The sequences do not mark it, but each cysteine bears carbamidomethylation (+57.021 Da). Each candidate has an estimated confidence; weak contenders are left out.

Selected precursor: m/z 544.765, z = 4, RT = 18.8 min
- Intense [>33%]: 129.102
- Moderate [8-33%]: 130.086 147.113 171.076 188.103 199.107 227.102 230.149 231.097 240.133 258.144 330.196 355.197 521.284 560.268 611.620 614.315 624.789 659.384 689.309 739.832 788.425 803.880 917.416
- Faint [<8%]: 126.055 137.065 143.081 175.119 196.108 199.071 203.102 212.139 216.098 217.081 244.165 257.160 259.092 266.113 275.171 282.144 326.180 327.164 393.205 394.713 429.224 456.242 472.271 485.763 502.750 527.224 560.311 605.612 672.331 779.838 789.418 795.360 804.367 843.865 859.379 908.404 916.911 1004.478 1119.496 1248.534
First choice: NTKPEKTEEDSEEVREQK
Match confidence: 0.99
Modified residues: none; Calculated mass: 2175.0291 Da; Explained intensity: 57%; Taxon: Homo sapiens
Fragment assignments:
129.102,y1-H2O
130.086,y1-NH3
147.113,y1
188.103,a2
199.071,b2-NH3
216.098,b2
257.160,y2-H2O
258.144,y2-NH3
275.171,y2
326.180,b3-H2O
327.164,b3-NH3
330.196,y5^2
355.197,int KPE
394.713,y6^2
456.242,int TKPE
502.750,y8^2
560.268,y9^2
560.311,y4
611.620,y15^3
624.789,y10^2
659.384,y5
689.309,y11^2
739.832,y12^2
788.425,y6
795.360,y13-NH3^2
803.880,y13^2
908.404,y15-NH3^2

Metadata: The specimen is from Homo sapiens. The sample: clinical group: histologically normal; time: fetal; material: liver; extract: basic reversed-phase peptide fractionation; method: basic reversed-phase fractionation, LTQ Orbitrap Elite; fraction: 27. Peptide fragmentation: HCD.